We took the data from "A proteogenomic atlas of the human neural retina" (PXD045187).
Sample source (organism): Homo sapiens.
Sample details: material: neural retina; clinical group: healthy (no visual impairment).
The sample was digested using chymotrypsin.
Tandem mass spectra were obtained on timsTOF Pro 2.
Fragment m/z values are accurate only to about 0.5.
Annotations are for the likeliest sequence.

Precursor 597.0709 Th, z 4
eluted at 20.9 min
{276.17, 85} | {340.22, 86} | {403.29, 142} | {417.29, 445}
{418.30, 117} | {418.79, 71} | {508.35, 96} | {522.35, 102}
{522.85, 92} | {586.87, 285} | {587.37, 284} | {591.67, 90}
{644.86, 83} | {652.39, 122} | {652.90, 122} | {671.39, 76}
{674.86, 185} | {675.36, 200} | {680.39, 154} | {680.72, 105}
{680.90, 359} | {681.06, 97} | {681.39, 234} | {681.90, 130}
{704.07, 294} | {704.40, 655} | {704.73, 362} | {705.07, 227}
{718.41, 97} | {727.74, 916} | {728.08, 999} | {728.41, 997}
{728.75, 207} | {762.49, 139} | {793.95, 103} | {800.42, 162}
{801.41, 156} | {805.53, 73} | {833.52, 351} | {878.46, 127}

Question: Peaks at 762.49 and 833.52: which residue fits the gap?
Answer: The distance between the peaks is 71.03, which fits the residue mass of alanine (A), 71.04.

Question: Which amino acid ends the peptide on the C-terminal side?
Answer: Residue: tryptophan (W).

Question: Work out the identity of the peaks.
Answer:
276.17 → y2 +AW
800.42 → y7
728.41 → y13++
762.49 → b6
833.52 → b7 +A
417.29 → b7++
522.35 → b9++ +PL
586.87 → b10++ +E
652.39 → b11++ +M
680.90 → b12++ +G
704.40 → b19+++
805.53 → a7

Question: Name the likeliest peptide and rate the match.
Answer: IRKVQHAPLEMGPQPRAEAAW (0.99)